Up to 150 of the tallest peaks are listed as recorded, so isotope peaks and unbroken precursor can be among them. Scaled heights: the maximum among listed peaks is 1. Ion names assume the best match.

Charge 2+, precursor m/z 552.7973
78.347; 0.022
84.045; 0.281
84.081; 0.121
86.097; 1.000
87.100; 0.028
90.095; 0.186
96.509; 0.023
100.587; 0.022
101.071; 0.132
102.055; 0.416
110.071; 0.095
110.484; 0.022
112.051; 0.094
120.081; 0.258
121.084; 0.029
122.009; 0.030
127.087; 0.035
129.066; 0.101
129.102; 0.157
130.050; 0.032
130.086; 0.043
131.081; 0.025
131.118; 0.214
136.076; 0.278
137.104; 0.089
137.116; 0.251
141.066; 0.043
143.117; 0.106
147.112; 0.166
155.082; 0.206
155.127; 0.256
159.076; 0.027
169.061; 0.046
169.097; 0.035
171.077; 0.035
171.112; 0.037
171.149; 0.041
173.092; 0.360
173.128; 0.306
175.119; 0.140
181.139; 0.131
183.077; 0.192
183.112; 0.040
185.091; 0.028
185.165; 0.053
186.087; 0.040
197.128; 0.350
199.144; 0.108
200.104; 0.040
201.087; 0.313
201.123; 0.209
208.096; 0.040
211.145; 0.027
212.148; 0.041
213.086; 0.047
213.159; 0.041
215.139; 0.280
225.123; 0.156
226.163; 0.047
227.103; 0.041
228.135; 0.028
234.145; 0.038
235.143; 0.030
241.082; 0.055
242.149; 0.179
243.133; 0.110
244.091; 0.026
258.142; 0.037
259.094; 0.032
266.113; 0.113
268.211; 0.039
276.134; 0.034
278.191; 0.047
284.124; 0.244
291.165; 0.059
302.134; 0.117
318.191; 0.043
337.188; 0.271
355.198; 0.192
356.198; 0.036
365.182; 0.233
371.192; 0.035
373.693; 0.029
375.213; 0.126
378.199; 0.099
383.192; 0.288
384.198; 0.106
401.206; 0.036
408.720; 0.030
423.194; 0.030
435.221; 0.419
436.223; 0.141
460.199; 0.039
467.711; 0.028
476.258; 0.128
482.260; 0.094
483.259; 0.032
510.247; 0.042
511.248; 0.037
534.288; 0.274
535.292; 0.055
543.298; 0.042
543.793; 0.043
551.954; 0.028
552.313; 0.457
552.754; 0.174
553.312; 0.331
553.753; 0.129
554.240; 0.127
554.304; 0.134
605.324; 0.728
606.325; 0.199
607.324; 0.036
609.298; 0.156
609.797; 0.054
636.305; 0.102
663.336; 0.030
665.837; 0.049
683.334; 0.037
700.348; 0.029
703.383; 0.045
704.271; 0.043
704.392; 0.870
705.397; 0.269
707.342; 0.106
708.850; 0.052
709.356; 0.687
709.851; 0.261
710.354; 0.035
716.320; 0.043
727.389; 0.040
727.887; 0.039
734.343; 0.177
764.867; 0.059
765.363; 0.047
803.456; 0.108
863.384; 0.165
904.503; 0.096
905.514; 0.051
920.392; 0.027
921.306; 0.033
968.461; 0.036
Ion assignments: 147.112 = y1; 234.145 = y2; 291.165 = y3; 378.199 = y4; 435.221 = y5; 534.288 = y6; 605.324 = y7; 704.392 = y8; 803.456 = y9; 904.503 = y10; 201.087 = b2; 302.134 = b3; 401.206 = b4; 727.389 = b8; 129.102 = y1-H2O; 130.086 = y1-NH3; 183.077 = b2-H2O; 284.124 = b3-H2O; 383.192 = b4-H2O; 482.260 = b5-H2O; 102.055 = a1; 173.092 = a2; 543.793 = p-H2O(2+); 228.135 = int. AVG; 84.081 = immonium K-NH3; 384.198 = b4-H2O iso1; 436.223 = y5 iso1; 483.259 = b5-H2O iso1; 535.292 = y6 iso1; 606.325 = y7 iso1; 607.324 = y7 iso2; 705.397 = y8 iso1
Candidate: Q[Deamidated]ATVVAVGSGSK
Chance of being right: 99%
Calculated monoisotopic mass: 1103.5823 Da; Mass error: -2.0 ppm; Share of listed intensity explained: 34%; Cleavages seen: 10 of 11; Order not shown by the fragments: Q1-A2

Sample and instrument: The biological material was derived from Homo sapiens. Fragmentation method: HCD.